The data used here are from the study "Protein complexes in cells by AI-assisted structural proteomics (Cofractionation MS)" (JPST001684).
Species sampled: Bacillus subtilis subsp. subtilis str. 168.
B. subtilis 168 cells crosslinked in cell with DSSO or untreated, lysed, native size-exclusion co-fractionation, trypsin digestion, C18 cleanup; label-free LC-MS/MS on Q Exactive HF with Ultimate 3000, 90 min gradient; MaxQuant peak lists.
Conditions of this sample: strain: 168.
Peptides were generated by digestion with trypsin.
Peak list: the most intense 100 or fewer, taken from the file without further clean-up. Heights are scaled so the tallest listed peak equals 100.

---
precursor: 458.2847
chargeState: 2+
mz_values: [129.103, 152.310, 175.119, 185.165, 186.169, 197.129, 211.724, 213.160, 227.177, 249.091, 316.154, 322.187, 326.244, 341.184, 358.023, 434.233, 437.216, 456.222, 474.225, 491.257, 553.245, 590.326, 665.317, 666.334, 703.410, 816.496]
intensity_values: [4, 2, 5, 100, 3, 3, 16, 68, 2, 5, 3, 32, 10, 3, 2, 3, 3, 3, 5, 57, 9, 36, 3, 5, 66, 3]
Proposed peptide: VILVGASTR, probability 99%
Modified residues: none; Formula: C40H74N12O12; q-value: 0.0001; Protein: Chaperone protein DnaK (dnaK, A0A059XN05); Location: 301-309; Measured neutral mass: 914.555 Da
Explained peaks:
175.119  y1 +R
434.233  y4 +AST
491.257  y5 +G
590.326  y6 +V
703.410  y7 +L
816.496  y8 +I
213.160  b2 +VI
326.244  b3 +L
185.165  a2
227.177  internal IL
186.169  a2 isotope